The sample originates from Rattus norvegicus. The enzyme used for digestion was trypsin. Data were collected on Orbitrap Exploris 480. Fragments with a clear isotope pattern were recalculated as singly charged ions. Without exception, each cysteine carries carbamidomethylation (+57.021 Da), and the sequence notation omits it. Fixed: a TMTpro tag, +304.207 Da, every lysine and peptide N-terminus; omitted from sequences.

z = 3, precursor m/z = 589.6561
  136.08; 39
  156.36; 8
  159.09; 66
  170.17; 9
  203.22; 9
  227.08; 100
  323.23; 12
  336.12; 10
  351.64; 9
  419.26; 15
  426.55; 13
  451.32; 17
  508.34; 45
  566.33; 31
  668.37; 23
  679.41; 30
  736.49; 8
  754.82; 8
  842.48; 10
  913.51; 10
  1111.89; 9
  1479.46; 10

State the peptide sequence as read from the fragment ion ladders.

The 3+ precursor ion, m/z 589.6561, has neutral mass 1765.946 Da.

Start at 19.018 (water plus a proton) and follow the y series from the C-terminus:
y1 451.32: +432.30 = K(+304.21)
y2 508.34: +57.02 = G
y3 668.37: +160.03 = C(+57.02)
From the last y ion to the whole peptide (MH+): 1098.58 = an unassigned stretch

Reading from the N-terminal end, the b series starts at a proton (1.007):
b1 419.26: +418.25 = N with the terminal +304.21
b2 566.33: +147.07 = F
b3 679.41: +113.08 = L/I
b4 842.48: +163.07 = Y
b5 913.51: +71.03 = A

The complement of y 668.37 lies 186.08 from b 913.51: W

matched_peptide = NFLYAWCGK; calculated_mass = 1765.947 Da. The steps do not tell L from I, so the letters chosen there are not shown by the ladders.

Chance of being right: 99%
Explained peaks: 451.32 is y1; 508.34 is y2; 668.37 is y3; 419.26 is b1; 566.33 is b2; 679.41 is b3; 842.48 is b4; 913.51 is b5; 136.08 is Y immonium; 159.09 is W immonium